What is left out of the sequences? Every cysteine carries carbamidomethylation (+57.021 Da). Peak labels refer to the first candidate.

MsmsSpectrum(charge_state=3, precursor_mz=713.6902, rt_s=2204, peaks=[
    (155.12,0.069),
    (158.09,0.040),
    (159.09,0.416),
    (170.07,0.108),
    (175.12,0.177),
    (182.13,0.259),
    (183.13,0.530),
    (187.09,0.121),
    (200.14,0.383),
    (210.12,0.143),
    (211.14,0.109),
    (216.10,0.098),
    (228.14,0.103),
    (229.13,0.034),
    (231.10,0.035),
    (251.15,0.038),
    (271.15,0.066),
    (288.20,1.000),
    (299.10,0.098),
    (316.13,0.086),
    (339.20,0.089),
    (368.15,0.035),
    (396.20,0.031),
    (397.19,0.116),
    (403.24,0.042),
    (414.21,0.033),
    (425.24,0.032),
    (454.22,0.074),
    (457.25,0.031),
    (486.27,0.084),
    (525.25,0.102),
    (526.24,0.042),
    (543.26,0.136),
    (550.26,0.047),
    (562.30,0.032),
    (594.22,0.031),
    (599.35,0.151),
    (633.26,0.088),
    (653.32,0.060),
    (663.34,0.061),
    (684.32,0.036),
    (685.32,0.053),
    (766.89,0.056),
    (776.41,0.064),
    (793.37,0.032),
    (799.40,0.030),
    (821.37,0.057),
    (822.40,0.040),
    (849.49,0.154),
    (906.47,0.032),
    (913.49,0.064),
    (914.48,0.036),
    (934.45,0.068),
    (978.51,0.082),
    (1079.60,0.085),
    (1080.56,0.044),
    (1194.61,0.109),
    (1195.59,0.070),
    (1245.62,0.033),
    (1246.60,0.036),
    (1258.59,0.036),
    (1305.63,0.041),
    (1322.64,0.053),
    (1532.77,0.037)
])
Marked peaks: 175.12 (y1 +R) | 288.20 (y2 +L) | 403.24 (y3 +D) | 550.26 (y4 +M[Oxidation]) | 663.34 (y5 +I) | 913.49 (y7 +HL) | 457.25 (y7(2+)) | 1258.59 (y10 +DTE) | 543.26 (b4) | 158.09 (y1-NH3) | 486.27 (y4-CH4SO) | 599.35 (y5-CH4SO) | 849.49 (y7-CH4SO) | 1194.61 (y10-CH4SO) | 685.32 (y11-NH3(2+)) | 210.12 (b2-H2O) | 396.20 (b3-H2O) | 397.19 (b3-NH3) | 525.25 (b4-H2O) | 200.14 (a2) | 231.10 (int(TE)) | 251.15 (int(HL)) | 316.13 (int(WE)) | 339.20 (int(PLQ)) | 368.15 (int(TEH)) | 684.32 (int(PLQDTE)) | 159.09 (imm W)
Peptide: QVWEPLQDTEHLIM[Oxidation]DLR [firm, 99%]
Formula: C94H147N25O30S | Error: +1.0 ppm | Bonds covered: 8 of 16 | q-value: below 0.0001 | Protein match: Retinol-binding protein 3 (Rbp3, P49194) | Organism: Mus musculus | Neutral mass: 2138.049 Da

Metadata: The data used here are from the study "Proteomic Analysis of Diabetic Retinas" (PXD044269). The specimen is from Mus musculus. The study asks how diabetes changes the retinal proteome and O-glycoproteome in mice. Retinas from streptozotocin-induced diabetic and vehicle-treated control mice were taken 12 weeks after injection and analysed by global GeLC-MS/MS proteomics, with a separate O-glycan enriched workflow. Recorded for this sample: strain: C57BL/6J; material: retina; extract: global proteome (no glycan enrichment). Digested with trypsin. Recorded on LTQ Orbitrap Velos.